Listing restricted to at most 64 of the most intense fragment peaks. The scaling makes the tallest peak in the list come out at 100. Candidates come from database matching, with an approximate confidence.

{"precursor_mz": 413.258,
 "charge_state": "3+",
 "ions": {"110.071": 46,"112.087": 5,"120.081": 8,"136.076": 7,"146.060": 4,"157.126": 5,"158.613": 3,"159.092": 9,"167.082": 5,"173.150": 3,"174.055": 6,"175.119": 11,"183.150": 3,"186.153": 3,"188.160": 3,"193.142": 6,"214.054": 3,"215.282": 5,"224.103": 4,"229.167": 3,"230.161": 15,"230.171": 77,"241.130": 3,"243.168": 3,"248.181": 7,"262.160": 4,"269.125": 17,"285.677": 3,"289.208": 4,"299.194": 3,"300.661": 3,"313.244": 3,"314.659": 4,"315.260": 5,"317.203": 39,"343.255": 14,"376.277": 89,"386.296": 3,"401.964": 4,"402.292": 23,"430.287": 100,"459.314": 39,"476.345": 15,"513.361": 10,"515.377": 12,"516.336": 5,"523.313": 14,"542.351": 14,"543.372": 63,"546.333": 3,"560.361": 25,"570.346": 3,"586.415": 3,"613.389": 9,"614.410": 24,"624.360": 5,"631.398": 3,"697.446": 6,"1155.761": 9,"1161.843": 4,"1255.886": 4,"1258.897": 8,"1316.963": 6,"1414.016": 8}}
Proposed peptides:
#1 [TMT6plex]-SLLATM[Oxidation]K[TMT6plex] 99%
PTMs: a TMT 6/10/11-plex tag on the N-terminus, oxidation on M6 and a TMT 6/10/11-plex tag on K7 | Theoretical neutral mass: 1236.7517 Da | Share of listed intensity explained: 64% | Bond coverage: 6 of 6
Marked peaks: y2-CH4SO++ 230.161, cleaved tag 230.171, y2++ 262.160, a1+ 289.208, b1+ 317.203, y1+ 376.277, a2+ 402.292, b2+ 430.287, y2-CH4SO+ 459.314, a3+ 515.377, y2+ 523.313, b3+ 543.372, y3-CH4SO+ 560.361, a4+ 586.415, b4+ 614.410, y3+ 624.360, y4-CH4SO+ 631.398, b5-H2O+ 697.446

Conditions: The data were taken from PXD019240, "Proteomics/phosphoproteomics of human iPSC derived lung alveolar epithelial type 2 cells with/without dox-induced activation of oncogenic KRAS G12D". The material is from Homo sapiens. Proteolytic enzyme: trypsin. Which instrument? Q Exactive HF-X. Note that fragments of known charge are reported as if singly charged.